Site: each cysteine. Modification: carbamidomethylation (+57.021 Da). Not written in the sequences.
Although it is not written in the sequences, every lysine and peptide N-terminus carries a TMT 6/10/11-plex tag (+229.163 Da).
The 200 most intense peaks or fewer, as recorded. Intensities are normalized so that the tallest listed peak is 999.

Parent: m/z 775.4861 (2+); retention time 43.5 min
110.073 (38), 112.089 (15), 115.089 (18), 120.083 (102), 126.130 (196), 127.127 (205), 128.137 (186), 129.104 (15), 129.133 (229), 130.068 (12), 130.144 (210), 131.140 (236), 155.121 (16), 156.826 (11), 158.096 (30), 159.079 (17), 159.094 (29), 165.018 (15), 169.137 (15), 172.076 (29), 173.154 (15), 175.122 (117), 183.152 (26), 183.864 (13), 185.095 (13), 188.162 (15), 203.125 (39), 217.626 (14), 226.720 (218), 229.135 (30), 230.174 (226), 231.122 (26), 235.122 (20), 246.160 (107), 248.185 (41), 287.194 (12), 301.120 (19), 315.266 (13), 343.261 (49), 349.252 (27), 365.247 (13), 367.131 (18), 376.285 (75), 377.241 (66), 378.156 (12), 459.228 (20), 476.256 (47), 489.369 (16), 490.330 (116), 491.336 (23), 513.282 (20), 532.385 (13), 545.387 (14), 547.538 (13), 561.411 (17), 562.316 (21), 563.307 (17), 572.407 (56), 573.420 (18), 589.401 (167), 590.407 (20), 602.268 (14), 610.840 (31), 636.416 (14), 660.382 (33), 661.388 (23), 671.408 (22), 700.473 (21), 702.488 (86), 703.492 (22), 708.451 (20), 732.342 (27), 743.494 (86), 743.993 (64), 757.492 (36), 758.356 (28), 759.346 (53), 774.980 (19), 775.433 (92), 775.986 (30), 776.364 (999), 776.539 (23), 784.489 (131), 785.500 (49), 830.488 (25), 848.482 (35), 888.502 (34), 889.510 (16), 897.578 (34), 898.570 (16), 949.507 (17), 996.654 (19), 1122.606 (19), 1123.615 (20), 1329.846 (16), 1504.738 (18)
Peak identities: [(376.285, "y1 +K"), (489.369, "y2 +L"), (636.416, "y3 +M(ox)"), (848.482, "y5 +PD"), (377.241, "b1 +F"), (490.330, "b2 +L"), (589.401, "b3 +V"), (702.488, "b4 +I"), (572.407, "y3-CH4SO"), (784.489, "y5-CH4SO"), (830.488, "y5-H2O"), (897.578, "y6-CH4SO"), (996.654, "y7-CH4SO"), (349.252, "a1"), (561.411, "a3"), (743.494, "precursor-CH4SO²⁺"), (120.083, "F immonium"), (230.174, "cleaved tag"), (126.130, "tag reporter"), (127.127, "tag reporter"), (128.137, "tag reporter"), (129.133, "tag reporter"), (130.144, "tag reporter"), (131.140, "tag reporter"), (491.336, "b2 isotope"), (573.420, "y3-CH4SO isotope"), (590.407, "b3 isotope"), (703.492, "b4 isotope"), (743.993, "precursor-CH4SO²⁺ isotope"), (785.500, "y5-CH4SO isotope"), (898.570, "y6-CH4SO isotope")]
Possible identities:
1. FLVIPDM(ox)LK [99%]
Molecular formula: C68[13C]8H126N12[15N]2O17S | Calculated monoisotopic mass: 1548.9355 Da | Explained intensity: 49% | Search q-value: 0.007 | Precursor neutral mass: 1548.958 Da | Order taken from the database: P5-D6

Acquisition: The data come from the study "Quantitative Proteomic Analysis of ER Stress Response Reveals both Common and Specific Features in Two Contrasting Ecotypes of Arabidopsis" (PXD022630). Biological source: Arabidopsis thaliana. Recorded for this sample: material: whole seedlings. Digestion was done with trypsin. Acquisition details: instrument Q Exactive, fragmentation HCD.